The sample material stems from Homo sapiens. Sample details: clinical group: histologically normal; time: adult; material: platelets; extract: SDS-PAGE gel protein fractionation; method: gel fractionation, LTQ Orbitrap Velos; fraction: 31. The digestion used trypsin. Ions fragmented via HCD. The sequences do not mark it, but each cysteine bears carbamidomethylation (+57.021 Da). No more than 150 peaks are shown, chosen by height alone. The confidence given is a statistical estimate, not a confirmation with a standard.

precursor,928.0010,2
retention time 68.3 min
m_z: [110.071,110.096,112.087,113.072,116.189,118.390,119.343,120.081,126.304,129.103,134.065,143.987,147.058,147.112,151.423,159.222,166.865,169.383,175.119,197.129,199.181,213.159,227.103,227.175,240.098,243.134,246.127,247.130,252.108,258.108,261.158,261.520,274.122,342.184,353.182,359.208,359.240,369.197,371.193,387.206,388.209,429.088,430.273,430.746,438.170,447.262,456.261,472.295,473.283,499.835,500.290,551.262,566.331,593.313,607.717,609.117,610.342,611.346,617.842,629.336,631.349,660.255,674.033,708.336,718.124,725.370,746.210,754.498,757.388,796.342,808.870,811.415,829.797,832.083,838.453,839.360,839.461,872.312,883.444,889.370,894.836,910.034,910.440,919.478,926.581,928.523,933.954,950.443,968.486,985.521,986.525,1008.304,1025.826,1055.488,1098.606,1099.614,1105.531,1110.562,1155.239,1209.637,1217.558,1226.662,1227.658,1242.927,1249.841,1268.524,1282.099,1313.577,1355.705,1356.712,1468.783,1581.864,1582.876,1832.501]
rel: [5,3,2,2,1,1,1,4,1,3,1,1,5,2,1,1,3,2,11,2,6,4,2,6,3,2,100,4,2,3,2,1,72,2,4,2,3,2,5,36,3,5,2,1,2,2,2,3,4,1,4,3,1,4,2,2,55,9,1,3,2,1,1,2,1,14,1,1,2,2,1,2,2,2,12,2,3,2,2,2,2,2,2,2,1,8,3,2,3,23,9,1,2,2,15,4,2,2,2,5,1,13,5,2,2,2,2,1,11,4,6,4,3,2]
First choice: (carb)-MVLLEQLFLDHNALR
Probability correct: 99%
Other contenders: none close
Modifications: carbamylation on the N-terminus
Calculated monoisotopic mass: 1853.9822 Da
Backbone bonds with an ion: 12 of 14
Source protein: Platelet glycoprotein V (GP5, P40197)
Residues: 121-135
Species: Homo sapiens
Order not shown by the fragments: M1-V2, A13-L14
Fragment assignments: 110.071 [immonium H]; 112.087 [immonium R-NH3]; 120.081 [immonium F]; 147.058 [a1]; 175.119 [y1]; 199.181 [internal LL-CO]; 213.159 [internal VL]; 227.175 [internal LL]; 240.098 [internal EQ-H2O]; 243.134 [internal LE]; 246.127 [a2]; 247.130 [a2 isotope]; 252.108 [internal HN]; 258.108 [internal EQ]; 261.158 [internal LF]; 274.122 [b2]; 353.182 [internal LEQ-H2O]; 359.208 [a3]; 359.240 [y3]; 369.197 [b3-H2O]; 371.193 [internal LEQ]; 387.206 [b3]; 388.209 [b3 isotope]; 438.170 [internal DHNA]; 456.261 [y4-NH3]; 472.295 [a4]; 473.283 [y4]; 500.290 [b4]; 593.313 [y5-NH3]; 610.342 [y5]; 611.346 [y5 isotope]; 629.336 [b5]; 708.336 [y6-NH3]; 725.370 [y6]; 757.388 [b6]; 838.453 [y7]; 839.461 [y7 isotope]; 919.478 [precursor-NH3²⁺]; 968.486 [y8-NH3]; 985.521 [y8]; 986.525 [y8 isotope]; 1098.606 [y9]; 1099.614 [y9 isotope]; 1209.637 [y10-NH3]; 1226.662 [y10]; 1227.658 [y10 isotope]; 1355.705 [y11]; 1356.712 [y11 isotope]; 1468.783 [y12]; 1581.864 [y13]; 1582.876 [y13 isotope]